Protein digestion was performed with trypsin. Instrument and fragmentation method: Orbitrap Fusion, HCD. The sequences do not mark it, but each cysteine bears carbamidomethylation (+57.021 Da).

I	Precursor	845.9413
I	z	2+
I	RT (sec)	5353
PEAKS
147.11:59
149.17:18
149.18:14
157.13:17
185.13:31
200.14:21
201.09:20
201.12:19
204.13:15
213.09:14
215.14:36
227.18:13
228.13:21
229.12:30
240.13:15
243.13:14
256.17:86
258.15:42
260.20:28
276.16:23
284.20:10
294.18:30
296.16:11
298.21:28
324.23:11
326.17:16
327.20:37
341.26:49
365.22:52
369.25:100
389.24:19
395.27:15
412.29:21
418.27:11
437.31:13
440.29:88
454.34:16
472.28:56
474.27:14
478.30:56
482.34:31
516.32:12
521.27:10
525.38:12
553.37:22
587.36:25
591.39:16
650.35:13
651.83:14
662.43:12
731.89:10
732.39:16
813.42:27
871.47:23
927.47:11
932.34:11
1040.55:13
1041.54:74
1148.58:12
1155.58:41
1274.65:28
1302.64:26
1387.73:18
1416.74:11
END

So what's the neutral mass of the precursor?
Mass (neutral) 1689.868 Da, computed as (m/z − 1.00728) × 2.

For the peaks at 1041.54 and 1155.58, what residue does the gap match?
That is a gap of 114.04, so it matches asparagine (N) (residue mass 114.04).

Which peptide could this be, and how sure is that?
IDSIRNNIDNFLEK [99%]

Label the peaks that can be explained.
y1 147.11 | y2 276.16 | y3 389.24 | y5 650.35 | y12++ 731.89 | b2 229.12 | b7 813.42 | b9 1041.54 | b9++ 521.27 | b10 1155.58 | b11 1302.64 | b11++ 651.83 | y2-H2O 258.15 | a2 201.12 | a11 1274.65 | y12++ 13C 732.39

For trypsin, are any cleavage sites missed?
1 in total, after R5.

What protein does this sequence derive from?
Endonuclease GajA/Old nuclease/RecF-like AAA domain-containing protein (HMPREF0397_1965, D5RFI0), residues 58 to 71.

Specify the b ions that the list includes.
b2, b7, b9, b10 and b11.